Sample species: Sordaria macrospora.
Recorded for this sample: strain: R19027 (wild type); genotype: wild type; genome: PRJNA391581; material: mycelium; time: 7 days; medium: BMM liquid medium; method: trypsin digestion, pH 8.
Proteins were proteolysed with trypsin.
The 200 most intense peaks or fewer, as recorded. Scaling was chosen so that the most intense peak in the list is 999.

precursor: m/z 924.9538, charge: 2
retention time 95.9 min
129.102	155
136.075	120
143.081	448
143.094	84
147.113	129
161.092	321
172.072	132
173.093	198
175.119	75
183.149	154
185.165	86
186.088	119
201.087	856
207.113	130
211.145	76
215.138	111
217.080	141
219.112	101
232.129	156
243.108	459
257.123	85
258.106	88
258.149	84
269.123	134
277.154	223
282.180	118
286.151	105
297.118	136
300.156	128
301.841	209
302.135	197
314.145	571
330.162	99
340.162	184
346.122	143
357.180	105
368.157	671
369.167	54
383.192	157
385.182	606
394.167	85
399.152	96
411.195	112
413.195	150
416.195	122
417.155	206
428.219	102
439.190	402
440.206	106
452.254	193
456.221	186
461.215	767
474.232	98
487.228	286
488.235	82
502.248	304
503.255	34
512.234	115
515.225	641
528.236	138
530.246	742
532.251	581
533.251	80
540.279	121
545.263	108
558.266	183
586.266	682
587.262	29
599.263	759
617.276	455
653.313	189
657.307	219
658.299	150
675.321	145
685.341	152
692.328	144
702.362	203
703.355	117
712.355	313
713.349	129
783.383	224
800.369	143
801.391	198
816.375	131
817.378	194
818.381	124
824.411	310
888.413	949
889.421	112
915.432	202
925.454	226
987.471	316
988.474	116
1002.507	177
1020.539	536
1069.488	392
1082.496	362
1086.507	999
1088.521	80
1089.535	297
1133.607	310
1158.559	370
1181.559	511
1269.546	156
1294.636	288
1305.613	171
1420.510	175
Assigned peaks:
161.092: y2
232.129: y3
474.232: y6
545.263: y7
692.328: y8
201.087: b2
302.135: b3
417.155: b4
530.246: b5
617.276: b6
801.391: b8
987.471: b10
143.081: y2-H2O
528.236: y7-NH3
675.321: y8-NH3
399.152: b4-H2O
512.234: b5-H2O
599.263: b6-H2O
712.355: b7-H2O
783.383: b8-H2O
173.093: a2
502.248: a5
243.108: internal AGN
257.123: internal NAA
258.106: internal ADA
300.156: internal LAD
314.145: internal AGNA
346.122: internal ETD
503.255: a5+i
988.474: b10+i
First choice: AETDLSLADAVAFAGNAAAA (0.99)
PTMs: none | Chemical formula: C79H125N21O30 | Monoisotopic mass: 1847.8901 Da | Error: +1.6 ppm | Share of listed intensity explained: 31% | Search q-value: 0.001 | From protein: Uncharacterized protein (SMACR_06292, A0A8S8ZWH9) | Measured neutral mass: 1847.893 Da